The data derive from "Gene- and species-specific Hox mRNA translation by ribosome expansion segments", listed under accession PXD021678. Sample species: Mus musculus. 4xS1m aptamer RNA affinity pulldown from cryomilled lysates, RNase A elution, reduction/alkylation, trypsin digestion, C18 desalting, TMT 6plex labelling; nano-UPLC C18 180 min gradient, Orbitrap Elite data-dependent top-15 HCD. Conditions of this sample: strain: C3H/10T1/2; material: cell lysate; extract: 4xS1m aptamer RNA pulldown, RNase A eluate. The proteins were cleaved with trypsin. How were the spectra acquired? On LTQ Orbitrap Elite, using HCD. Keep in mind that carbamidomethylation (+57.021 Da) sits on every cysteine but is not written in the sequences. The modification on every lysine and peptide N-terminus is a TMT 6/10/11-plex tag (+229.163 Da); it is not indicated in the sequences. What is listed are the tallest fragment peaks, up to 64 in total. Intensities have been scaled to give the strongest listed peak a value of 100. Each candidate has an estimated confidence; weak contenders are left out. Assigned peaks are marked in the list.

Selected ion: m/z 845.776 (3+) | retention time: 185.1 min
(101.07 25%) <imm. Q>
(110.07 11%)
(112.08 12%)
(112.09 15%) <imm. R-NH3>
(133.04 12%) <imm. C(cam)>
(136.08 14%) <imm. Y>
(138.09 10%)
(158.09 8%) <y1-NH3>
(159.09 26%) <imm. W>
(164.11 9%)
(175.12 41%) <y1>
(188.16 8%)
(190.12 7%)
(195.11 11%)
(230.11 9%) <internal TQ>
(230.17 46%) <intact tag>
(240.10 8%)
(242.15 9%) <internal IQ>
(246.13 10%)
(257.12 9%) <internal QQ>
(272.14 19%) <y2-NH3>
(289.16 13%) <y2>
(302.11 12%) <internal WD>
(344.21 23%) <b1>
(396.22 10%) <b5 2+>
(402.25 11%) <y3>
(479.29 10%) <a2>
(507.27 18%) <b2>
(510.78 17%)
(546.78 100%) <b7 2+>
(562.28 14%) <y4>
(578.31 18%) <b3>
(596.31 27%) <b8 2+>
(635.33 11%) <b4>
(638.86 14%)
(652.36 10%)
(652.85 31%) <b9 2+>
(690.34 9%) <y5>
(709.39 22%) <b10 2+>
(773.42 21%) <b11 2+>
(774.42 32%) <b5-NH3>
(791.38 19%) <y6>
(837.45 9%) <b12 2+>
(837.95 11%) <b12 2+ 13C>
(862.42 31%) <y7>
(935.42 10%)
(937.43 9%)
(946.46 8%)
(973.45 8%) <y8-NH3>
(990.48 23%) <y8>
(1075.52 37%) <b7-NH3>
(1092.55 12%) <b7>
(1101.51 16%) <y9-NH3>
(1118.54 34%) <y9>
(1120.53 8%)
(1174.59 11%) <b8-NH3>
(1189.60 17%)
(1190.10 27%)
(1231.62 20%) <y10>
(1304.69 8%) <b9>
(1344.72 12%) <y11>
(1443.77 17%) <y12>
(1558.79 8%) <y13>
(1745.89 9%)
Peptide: NYAGRWDVLIQQATQCLNR (prob. 0.99)
PTMs: only the fixed ones; Calculated monoisotopic mass: 2534.3015 Da; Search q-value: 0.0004; Source protein: Heterogeneous nuclear ribonucleoprotein U-like protein 1 (Hnrnpul1, Q8VDM6); Residues: 473-491; Measured neutral mass: 2534.306 Da